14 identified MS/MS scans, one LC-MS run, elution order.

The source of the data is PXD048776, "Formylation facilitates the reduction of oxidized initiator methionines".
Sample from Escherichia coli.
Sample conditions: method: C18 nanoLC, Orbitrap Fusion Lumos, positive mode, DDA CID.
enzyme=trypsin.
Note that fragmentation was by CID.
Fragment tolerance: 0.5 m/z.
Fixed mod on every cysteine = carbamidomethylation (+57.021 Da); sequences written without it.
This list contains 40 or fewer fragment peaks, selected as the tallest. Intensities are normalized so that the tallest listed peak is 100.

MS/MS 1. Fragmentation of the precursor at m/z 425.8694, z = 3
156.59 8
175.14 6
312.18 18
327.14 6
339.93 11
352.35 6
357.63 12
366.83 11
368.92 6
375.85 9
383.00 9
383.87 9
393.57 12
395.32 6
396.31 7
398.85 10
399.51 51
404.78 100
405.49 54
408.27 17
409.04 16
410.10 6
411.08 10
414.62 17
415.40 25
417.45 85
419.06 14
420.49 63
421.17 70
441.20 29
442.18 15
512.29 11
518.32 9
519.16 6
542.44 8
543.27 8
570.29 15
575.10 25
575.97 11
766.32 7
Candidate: KLNM(+15.99)M(+15.99)NAEHR
Confidence in the match: 0.90
Fragment annotation: {"156.59": "y2^2+", "175.14": "y1", "312.18": "y2", "383.00": "b6^2+", "441.20": "y3", "512.29": "y4", "542.44": "b9-H2O^2+"}

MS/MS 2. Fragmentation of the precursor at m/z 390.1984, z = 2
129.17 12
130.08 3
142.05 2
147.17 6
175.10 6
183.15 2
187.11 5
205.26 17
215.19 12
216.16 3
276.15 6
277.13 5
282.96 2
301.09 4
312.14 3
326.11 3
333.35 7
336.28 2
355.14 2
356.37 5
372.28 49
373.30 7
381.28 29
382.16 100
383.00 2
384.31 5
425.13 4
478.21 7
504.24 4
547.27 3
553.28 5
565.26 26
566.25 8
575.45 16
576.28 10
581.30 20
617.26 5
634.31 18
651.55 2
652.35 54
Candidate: LTSSDTR
Confidence in the match: 0.98
Fragment annotation: {"175.10": "y1", "187.11": "a2", "215.19": "b2", "276.15": "y2", "381.28": "parent-H2O^2+", "382.16": "parent-NH3^2+", "478.21": "y4", "504.24": "b5", "547.27": "y5-H2O", "565.26": "y5", "566.25": "y5 isotope"}

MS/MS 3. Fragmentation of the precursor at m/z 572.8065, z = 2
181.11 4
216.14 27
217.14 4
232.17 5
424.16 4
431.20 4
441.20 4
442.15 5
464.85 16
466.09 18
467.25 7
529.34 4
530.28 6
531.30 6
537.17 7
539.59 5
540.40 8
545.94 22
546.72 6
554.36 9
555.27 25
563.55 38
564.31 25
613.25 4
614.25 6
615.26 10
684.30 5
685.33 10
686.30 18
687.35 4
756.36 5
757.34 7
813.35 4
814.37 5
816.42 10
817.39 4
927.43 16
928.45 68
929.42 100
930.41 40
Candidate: NTINTAVQQR
Confidence in the match: 0.90
Fragment annotation: {"216.14": "b2", "431.20": "y3", "530.28": "y4", "563.55": "parent-H2O^2+", "615.26": "b6", "684.30": "y6-H2O", "685.33": "y6-NH3", "686.30": "a7", "814.37": "a8", "816.42": "y7", "817.39": "y7 isotope", "929.42": "y8", "930.41": "y8 isotope"}

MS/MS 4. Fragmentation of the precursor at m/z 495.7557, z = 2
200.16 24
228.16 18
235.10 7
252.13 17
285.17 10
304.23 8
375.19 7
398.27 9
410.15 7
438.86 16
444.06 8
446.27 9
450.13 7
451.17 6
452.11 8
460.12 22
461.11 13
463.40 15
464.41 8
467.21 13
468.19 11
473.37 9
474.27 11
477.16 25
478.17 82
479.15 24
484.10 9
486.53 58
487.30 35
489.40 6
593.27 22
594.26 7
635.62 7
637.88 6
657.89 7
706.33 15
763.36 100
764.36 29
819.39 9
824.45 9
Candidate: NLGLM(+15.99)AAER
Confidence in the match: 0.99
Fragment annotation: {"200.16": "a2", "228.16": "b2", "285.17": "b3", "304.23": "y2", "375.19": "y3", "398.27": "b4", "438.86": "y8^2+", "446.27": "y4", "486.53": "parent-H2O^2+", "593.27": "y5", "594.26": "y5 isotope", "706.33": "y6", "763.36": "y7", "764.36": "y7 isotope"}

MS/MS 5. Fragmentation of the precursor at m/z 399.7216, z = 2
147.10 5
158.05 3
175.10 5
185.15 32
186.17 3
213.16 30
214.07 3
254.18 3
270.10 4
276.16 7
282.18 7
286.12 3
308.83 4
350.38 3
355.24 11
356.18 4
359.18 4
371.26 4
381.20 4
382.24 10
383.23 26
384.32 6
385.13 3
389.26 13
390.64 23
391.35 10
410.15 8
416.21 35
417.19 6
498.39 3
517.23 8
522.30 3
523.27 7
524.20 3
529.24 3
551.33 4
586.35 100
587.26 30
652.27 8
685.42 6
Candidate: (-17.03)-QAVQIEK
Confidence in the match: 0.99
Fragment annotation: {"147.10": "y1", "254.18": "a3", "276.16": "y2", "282.18": "b3", "371.26": "y3-H2O", "382.24": "a4", "389.26": "y3", "390.64": "parent-H2O^2+", "410.15": "b4", "517.23": "y4", "523.27": "b5", "524.20": "b5 isotope", "652.27": "b6"}

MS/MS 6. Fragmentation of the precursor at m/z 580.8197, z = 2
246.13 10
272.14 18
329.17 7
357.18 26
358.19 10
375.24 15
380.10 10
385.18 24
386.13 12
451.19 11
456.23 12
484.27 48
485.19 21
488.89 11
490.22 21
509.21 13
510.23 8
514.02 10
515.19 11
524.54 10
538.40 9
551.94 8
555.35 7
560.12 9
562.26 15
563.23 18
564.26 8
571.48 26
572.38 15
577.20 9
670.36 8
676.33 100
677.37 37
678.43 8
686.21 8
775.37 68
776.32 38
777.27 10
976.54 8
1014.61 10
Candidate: IAAEM(+15.99)GAQIIK
Confidence in the match: 0.98
Fragment annotation: {"357.18": "a4", "385.18": "b4", "484.27": "y4-NH3", "485.19": "y4-NH3 isotope", "488.89": "y9^2+", "524.54": "y10^2+", "555.35": "y5-NH3", "976.54": "y9", "1014.61": "b10"}

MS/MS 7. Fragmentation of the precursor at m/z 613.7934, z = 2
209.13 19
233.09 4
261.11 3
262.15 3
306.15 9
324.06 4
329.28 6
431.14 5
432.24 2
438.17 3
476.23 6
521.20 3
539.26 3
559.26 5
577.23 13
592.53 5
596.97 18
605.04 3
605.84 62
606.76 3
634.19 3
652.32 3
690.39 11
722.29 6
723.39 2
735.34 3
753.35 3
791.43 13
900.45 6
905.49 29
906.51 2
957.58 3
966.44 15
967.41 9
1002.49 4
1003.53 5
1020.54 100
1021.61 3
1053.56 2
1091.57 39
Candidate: IFDEYQQQR
Confidence in the match: 0.90
Fragment annotation: {"233.09": "a2", "261.11": "b2", "431.14": "y3", "559.26": "y4", "722.29": "y5", "723.39": "y5 isotope", "966.44": "y7", "967.41": "y7 isotope"}

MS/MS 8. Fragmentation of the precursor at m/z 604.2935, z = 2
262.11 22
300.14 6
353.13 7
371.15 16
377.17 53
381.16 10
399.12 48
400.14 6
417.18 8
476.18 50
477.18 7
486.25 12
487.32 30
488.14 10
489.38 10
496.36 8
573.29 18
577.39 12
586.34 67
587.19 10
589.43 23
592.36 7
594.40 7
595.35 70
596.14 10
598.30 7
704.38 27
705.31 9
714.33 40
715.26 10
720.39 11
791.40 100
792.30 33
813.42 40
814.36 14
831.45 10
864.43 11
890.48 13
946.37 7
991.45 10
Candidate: ESTVSDIVDSR
Confidence in the match: 0.99
Fragment annotation: {"262.11": "y2", "300.14": "b3-H2O", "377.17": "y3", "399.12": "b4-H2O", "417.18": "b4", "476.18": "y4", "477.18": "y4 isotope", "486.25": "b5-H2O", "496.36": "y9^2+", "589.43": "y5", "595.35": "parent-H2O^2+", "704.38": "y6", "705.31": "y6 isotope", "714.33": "b7-H2O", "715.26": "b7-H2O isotope", "791.40": "y7", "792.30": "y7 isotope", "813.42": "b8-H2O", "814.36": "b8-H2O isotope", "831.45": "b8", "890.48": "y8", "946.37": "b9", "991.45": "y9"}

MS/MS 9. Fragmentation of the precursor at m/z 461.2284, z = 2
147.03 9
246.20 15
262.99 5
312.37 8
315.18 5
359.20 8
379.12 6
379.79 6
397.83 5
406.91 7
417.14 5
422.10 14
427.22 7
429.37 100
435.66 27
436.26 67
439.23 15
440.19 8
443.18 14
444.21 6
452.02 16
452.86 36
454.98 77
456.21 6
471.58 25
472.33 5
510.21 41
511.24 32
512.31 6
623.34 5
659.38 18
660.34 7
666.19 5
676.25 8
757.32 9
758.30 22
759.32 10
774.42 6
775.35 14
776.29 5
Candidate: M(+15.99)DNWIVK
Confidence in the match: 0.99
Fragment annotation: {"147.03": "y1", "246.20": "y2", "262.99": "b2", "359.20": "y3", "452.02": "parent-H2O^2+", "659.38": "y5", "660.34": "y5 isotope", "676.25": "b5", "757.32": "b6-H2O", "758.30": "b6-NH3", "759.32": "b6-NH3 isotope", "774.42": "y6", "775.35": "b6", "776.29": "b6 isotope"}

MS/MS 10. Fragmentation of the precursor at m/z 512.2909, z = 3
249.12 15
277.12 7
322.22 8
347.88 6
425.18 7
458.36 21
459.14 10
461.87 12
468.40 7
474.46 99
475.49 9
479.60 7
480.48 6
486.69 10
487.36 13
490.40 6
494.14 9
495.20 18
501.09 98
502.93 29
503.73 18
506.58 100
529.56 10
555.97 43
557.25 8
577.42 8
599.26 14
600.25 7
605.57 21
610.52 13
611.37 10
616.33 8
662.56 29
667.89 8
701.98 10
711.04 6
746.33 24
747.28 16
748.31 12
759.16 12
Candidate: NPNVTSVEHVVVLK
Confidence in the match: 0.99
Fragment annotation: {"425.18": "b4", "458.36": "y4", "461.87": "y8^2+", "474.46": "y13^3+", "506.58": "parent-H2O^3+", "555.97": "y10^2+", "557.25": "y5", "605.57": "y11^2+", "662.56": "y12^2+", "711.04": "y13^2+"}

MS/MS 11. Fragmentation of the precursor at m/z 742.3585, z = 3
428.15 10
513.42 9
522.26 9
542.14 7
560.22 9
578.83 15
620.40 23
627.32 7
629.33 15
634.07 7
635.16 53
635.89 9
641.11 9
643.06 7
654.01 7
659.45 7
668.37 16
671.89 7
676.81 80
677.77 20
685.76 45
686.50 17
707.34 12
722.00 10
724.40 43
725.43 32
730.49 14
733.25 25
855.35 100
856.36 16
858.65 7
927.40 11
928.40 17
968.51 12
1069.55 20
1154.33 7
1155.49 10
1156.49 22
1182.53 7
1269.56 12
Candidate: VHTEYNNNALTLPDYFTGR
Confidence in the match: 0.90
Fragment annotation: {"428.15": "y7^2+", "513.42": "b9-H2O^2+", "522.26": "b9^2+", "578.83": "b10^2+", "620.40": "b11-H2O^2+", "627.32": "y11^2+", "629.33": "b11^2+", "676.81": "b12-H2O^2+", "685.76": "b12^2+", "855.35": "y7", "856.36": "y7 isotope", "968.51": "y8", "1069.55": "y9", "1156.49": "b10", "1182.53": "y10"}

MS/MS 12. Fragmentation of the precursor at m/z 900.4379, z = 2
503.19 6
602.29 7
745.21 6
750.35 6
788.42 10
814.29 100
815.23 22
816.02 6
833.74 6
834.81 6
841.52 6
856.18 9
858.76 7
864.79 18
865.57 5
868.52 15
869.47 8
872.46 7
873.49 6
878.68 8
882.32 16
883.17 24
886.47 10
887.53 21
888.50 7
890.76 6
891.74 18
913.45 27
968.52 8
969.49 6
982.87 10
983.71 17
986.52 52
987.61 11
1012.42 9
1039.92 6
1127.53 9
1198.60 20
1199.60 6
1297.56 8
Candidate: VGAQFVADVVPFEM(+15.99)M(+15.99)K
Confidence in the match: 0.90
Fragment annotation: {"503.19": "b5", "602.29": "b6", "788.42": "b8", "814.29": "y6", "815.23": "y6 isotope", "887.53": "b9", "888.50": "b9 isotope", "891.74": "parent-H2O^2+", "913.45": "y7", "968.52": "b10-H2O", "986.52": "b10", "987.61": "b10 isotope", "1012.42": "y8", "1127.53": "y9", "1198.60": "y10", "1199.60": "y10 isotope", "1297.56": "y11"}

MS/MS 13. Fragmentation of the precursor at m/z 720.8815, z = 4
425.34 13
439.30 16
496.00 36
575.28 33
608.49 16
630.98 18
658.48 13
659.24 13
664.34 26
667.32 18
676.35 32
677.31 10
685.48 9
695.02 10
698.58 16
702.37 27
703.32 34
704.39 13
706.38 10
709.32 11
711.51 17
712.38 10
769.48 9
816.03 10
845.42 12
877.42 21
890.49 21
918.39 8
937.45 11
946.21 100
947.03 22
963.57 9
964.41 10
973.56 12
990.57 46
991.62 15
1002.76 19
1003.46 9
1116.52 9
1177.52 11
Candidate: LNVPENPIIPYIEGDGIGVDVTPAM(+15.99)LK
Confidence in the match: 0.90
Fragment annotation: {"575.28": "y5", "667.32": "b6", "676.35": "y6", "677.31": "y6 isotope", "695.02": "y14^2+", "816.03": "y16^2+", "877.42": "b8", "890.49": "y8", "946.21": "y18^2+", "973.56": "b9-NH3", "990.57": "b9", "991.62": "b9 isotope", "1002.76": "y19^2+"}

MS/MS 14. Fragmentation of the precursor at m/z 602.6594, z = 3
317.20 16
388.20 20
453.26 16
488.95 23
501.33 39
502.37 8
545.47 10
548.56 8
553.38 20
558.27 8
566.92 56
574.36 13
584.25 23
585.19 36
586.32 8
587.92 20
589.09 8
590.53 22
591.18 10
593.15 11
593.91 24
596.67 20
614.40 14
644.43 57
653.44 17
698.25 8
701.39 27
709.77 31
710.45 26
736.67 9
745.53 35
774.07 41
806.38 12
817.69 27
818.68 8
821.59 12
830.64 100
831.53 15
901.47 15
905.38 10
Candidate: TATFQQEVAESILAGIK
Confidence in the match: 0.99
Fragment annotation: {"317.20": "y3", "388.20": "y4", "453.26": "b8^2+", "488.95": "b9^2+", "501.33": "y5", "502.37": "y5 isotope", "553.38": "b10^2+", "587.92": "b11-H2O^2+", "614.40": "y6", "644.43": "b12-H2O^2+", "653.44": "b12^2+", "701.39": "y7", "709.77": "b13^2+", "745.53": "b14^2+", "774.07": "b15^2+", "806.38": "b7", "817.69": "y15^2+", "821.59": "b16-H2O^2+", "830.64": "b16^2+", "901.47": "y9", "905.38": "b8"}